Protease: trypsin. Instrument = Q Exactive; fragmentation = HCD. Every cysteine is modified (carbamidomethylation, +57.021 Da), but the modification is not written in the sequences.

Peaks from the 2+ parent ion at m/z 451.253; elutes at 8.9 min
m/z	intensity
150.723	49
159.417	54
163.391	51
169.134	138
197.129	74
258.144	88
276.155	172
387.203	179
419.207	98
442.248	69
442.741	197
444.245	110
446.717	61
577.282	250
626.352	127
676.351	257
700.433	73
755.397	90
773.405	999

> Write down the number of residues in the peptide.
Its length is 8 residues.

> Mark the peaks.
276.155 y2, 577.282 y5, 676.351 y6, 773.405 y7, 387.203 y7²⁺, 626.352 b6, 755.397 b7, 258.144 y2-H2O, 442.248 precursor-H2O²⁺, 442.741 precursor-NH3²⁺, 169.134 internal-PV-CO, 197.129 internal-PV

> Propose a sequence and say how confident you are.
KPVATEEK
Conf.: secure

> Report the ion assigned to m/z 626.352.
The peak at m/z 626.352 is b6: the first 6 residues (KPVATE), charge 1+.